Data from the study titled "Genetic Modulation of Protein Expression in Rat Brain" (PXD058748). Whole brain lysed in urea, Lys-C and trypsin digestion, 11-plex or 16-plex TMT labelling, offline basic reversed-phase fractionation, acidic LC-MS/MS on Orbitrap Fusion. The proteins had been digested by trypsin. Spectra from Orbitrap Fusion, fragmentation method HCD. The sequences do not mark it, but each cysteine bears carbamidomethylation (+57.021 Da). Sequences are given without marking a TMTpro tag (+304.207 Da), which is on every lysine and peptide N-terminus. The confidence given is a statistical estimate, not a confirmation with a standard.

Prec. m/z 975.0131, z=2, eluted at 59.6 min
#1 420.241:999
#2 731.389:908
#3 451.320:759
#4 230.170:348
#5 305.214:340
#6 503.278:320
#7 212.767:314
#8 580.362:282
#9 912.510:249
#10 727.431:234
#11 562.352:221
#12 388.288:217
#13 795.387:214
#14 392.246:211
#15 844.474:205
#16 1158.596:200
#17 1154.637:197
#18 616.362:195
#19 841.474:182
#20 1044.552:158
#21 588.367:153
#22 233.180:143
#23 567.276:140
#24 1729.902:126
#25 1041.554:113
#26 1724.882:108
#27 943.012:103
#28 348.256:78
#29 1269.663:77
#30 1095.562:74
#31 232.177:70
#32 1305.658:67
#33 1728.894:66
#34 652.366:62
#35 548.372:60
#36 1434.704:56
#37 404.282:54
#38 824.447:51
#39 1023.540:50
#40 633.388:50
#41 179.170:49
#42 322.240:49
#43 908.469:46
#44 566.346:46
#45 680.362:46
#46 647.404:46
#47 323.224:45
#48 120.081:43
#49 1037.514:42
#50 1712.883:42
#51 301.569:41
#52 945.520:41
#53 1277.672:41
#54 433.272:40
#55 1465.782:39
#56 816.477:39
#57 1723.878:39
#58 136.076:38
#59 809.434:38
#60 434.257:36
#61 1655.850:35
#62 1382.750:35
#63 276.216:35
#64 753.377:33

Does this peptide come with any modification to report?
Yes, it carries oxidation on M2.

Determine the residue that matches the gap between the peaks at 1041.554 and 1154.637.
The gap equals 113.083 and corresponds to leucine or isoleucine (L/I), which has a residue mass of 113.084.

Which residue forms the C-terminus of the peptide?
It is lysine (K).

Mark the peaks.
451.320: y1
580.362: y2
727.431: y3
841.474: y4
912.510: y5
1041.554: y6
1154.637: y7
1269.663: y8
1382.750: y9
420.241: b1
567.276: b2
680.362: b3
795.387: b4
908.469: b5
1037.514: b6
562.352: y2-H2O
824.447: y4-NH3
1023.540: y6-H2O
1465.782: y10-CH4SO
503.278: b2-CH4SO
616.362: b3-CH4SO
731.389: b4-CH4SO
844.474: b5-CH4SO
1044.552: b7-CH4SO
1158.596: b8-CH4SO
1305.658: b9-CH4SO
1434.704: b10-CH4SO
392.246: a1
652.366: a3
943.012: prec-CH4SO++
120.081: immonium F
305.214: cleaved tag

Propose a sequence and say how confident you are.
DM(ox)IDLEANFEK
Probability: 99%
Alternatives: none

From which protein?
V-type proton ATPase 116 kDa subunit a 1 (Atp6v0a1, P25286), residues 93 to 103.

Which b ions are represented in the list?
b1, b2, b3, b4, b5 and b6.

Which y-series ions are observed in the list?
y1, y2, y3, y4, y5, y6, y7, y8 and y9.

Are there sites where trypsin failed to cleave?
There are none.